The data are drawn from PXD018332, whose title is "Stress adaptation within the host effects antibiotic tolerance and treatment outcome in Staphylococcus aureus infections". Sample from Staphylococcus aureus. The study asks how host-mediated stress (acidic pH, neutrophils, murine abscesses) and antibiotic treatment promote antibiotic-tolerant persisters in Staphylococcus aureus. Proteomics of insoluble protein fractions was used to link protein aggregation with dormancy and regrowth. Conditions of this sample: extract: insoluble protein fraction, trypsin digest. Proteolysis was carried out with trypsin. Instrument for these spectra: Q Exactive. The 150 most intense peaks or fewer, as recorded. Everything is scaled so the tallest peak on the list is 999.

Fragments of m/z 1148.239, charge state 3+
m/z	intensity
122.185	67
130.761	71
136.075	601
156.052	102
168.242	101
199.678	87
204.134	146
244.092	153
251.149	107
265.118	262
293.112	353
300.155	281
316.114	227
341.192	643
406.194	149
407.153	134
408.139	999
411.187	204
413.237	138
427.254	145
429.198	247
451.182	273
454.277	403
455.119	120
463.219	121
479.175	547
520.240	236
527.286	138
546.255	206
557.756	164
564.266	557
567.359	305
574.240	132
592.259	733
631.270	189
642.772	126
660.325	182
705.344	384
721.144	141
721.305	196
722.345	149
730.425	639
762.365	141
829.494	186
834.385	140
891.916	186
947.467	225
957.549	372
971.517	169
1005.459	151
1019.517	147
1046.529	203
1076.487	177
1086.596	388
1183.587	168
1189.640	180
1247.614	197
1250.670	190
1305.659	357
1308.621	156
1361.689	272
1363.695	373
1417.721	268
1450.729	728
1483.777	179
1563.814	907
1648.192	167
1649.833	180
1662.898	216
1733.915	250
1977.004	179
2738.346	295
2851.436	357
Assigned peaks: 136.075 is imm(Y), 204.134 is y2, 244.092 is internal-DQ, 251.149 is internal-IH, 265.118 is a2, 293.112 is b2, 300.155 is internal-DAL, 316.114 is internal-EDA, 341.192 is y3, 407.153 is internal-DQY, 408.139 is b3, 413.237 is internal-DALI, 427.254 is internal-ALIE, 429.198 is internal-EDAL, 451.182 is a4, 454.277 is y4, 479.175 is b4, 520.240 is internal-LDQY, 564.266 is a5, 567.359 is y5, 592.259 is b5, 705.344 is b6, 730.425 is y6, 829.494 is y7, 834.385 is b7, 947.467 is b8, 957.549 is y8, 1086.596 is y9, 1363.695 is y11, 1417.721 is y24-NH3(2+), 1450.729 is y12, 1563.814 is y13, 1733.915 is y15, 1977.004 is y17, 2738.346 is y23, 2851.436 is y24
Leading candidate: YEDALIELDQYLDQAVLSNYEQVYIIHGK
Estimated probability: 99%
Modified residues: none; Formula: C157H236N36O51; Theoretical neutral mass: 3441.6980 Da; Explained intensity: 68%; Cleavages seen: 20 of 28; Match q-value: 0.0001; Order taken from the database: Y1-E2, D9-L12, D13-Q14, A15-V16, N19-Y20, G28-K29